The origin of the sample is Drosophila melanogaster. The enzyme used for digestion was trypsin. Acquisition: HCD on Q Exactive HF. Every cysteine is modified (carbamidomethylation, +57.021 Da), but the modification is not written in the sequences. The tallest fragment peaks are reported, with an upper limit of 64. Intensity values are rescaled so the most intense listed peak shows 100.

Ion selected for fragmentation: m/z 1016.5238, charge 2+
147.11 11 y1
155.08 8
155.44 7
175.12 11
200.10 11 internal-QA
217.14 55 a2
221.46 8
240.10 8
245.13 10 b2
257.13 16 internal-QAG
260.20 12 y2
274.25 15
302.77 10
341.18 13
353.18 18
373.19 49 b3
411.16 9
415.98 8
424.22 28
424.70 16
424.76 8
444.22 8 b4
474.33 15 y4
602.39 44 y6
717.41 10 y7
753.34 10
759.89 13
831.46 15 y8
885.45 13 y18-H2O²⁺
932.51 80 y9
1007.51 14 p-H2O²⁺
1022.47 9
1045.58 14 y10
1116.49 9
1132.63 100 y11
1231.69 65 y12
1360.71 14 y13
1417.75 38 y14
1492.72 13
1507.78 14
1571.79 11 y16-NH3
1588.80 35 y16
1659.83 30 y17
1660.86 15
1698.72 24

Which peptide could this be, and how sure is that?
#1 MIQAGNGEVSITNDGATILK 99%

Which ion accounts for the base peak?
m/z 1132.63 is due to y11, that is, the last 11 residues (SITNDGATILK), charge 1+.

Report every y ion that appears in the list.
y1, y2, y4, y6, y7, y8, y9, y10, y11, y12, y13, y14, y16 and y17.